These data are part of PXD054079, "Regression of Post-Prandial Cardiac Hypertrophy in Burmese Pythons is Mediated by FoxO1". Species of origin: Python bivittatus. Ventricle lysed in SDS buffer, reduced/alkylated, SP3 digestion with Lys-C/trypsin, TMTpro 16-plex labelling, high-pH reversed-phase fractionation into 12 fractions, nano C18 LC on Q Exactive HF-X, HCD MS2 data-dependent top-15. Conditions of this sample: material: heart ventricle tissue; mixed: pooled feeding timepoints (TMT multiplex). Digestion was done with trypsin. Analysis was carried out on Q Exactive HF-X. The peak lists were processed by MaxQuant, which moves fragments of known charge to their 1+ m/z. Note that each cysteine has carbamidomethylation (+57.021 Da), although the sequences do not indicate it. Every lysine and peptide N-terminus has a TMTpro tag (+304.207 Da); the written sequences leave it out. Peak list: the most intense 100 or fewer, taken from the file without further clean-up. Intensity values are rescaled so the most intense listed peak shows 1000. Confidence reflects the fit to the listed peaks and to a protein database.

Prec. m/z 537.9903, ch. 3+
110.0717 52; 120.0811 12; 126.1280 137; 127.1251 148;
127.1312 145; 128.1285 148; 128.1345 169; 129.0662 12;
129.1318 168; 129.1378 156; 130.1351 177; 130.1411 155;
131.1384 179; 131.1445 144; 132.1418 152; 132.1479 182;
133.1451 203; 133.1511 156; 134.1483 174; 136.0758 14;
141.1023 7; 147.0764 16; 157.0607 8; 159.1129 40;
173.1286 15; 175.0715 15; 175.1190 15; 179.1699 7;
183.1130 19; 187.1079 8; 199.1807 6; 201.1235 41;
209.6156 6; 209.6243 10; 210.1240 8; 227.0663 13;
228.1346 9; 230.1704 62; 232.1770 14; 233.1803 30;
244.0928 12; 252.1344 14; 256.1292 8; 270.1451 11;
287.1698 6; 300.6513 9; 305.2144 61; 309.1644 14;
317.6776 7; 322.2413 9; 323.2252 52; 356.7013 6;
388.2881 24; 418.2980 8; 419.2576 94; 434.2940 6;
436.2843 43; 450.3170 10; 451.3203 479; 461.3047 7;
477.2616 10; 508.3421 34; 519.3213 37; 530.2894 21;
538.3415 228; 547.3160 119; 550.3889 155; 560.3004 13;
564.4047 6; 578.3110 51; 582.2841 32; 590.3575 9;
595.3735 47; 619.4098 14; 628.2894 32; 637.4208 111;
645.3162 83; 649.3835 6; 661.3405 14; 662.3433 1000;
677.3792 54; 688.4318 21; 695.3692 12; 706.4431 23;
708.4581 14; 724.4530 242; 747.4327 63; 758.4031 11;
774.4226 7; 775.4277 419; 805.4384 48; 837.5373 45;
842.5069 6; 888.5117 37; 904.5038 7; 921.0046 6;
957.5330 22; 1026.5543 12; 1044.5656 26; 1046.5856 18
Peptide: NQDIISSVK (prob. 99%)
Monoisotopic mass: 1610.9489 Da | Precursor mass error: +0.1 ppm | Backbone bonds with an ion: 8 of 8 | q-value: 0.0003 | Source protein: Nebulette isoform X1 (NEBL, A0A9F2NVJ8)
Peaks accounted for:
126.1280: tag reporter
127.1251: tag reporter
127.1312: tag reporter
128.1285: tag reporter
128.1345: tag reporter
129.1318: tag reporter
129.1378: tag reporter
130.1351: tag reporter
130.1411: tag reporter
131.1384: tag reporter
131.1445: tag reporter
132.1418: tag reporter
132.1479: tag reporter
133.1451: tag reporter
133.1511: tag reporter
134.1483: tag reporter
147.0764: internal SS-CO
157.0607: internal SS-H2O
159.1129: internal SV-CO
173.1286: internal IS-CO
175.0715: internal SS
183.1130: internal IS-H2O
187.1079: internal SV
201.1235: internal IS
244.0928: internal QD
305.2144: intact tag
419.2576: b1
434.2940: y1-NH3
451.3203: y1
519.3213: a2
530.2894: b2-NH3
547.3160: b2
550.3889: y2
619.4098: y3-H2O
637.4208: y3
645.3162: b3-NH3
662.3433: b3
706.4431: y4-H2O
724.4530: y4
747.4327: a4
758.4031: b4-NH3
775.4277: b4
837.5373: y5
888.5117: b5
957.5330: b6-H2O
1044.5656: b7-H2O